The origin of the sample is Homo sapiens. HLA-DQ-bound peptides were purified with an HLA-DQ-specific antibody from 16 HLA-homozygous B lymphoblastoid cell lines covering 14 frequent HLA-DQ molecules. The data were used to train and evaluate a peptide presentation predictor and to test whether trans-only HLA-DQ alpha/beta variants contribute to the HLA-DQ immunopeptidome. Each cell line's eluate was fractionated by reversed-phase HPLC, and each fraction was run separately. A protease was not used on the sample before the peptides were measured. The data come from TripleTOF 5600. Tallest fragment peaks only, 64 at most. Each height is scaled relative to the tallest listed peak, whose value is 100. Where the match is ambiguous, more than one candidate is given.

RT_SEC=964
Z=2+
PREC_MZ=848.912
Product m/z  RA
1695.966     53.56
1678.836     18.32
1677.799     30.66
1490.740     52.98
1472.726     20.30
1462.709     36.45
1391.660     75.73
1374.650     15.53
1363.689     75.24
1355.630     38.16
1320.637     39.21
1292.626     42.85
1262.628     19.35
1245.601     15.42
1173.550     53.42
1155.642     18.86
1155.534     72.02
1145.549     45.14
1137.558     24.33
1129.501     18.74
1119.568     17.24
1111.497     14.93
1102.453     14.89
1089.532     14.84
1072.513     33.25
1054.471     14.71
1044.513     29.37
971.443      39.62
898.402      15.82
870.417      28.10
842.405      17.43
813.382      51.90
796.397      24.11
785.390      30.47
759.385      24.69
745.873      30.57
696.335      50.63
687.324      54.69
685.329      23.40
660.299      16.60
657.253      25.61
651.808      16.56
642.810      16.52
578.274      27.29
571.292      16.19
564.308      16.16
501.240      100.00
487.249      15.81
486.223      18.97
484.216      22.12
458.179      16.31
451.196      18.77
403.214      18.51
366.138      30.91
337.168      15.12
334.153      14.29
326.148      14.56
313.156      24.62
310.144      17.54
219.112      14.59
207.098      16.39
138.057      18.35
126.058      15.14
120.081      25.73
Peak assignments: 120.081 = imm. F, 207.098 = y2+, 219.112 = internal FA, 313.156 = internal PSQ, 484.216 = b4-NH3+, 486.223 = b9++, 501.240 = b4+, 578.274 = b11-H2O++, 651.808 = b12-H2O++, 685.329 = b6+, 687.324 = b13-H2O++, 696.335 = b13++, 745.873 = b14++, 785.390 = a7+, 796.397 = b15++, 813.382 = b7+, 842.405 = a8+, 870.417 = b8+, 971.443 = b9+, 1044.513 = a10+, 1054.471 = b10-H2O+, 1072.513 = b10+, 1145.549 = a11+, 1155.534 = b11-H2O+, 1173.550 = b11+, 1292.626 = a12+, 1320.637 = b12+, 1374.650 = b13-NH3+, 1391.660 = b13+, 1472.726 = b14-H2O+, 1490.740 = b14+
Peptide: SRQEPSQGTTTFAVTS (secure, 99%)
PTMs: none; Monoisotopic mass: 1695.8064 Da; Matched intensity: 60%; Cleavages seen: 11 of 15; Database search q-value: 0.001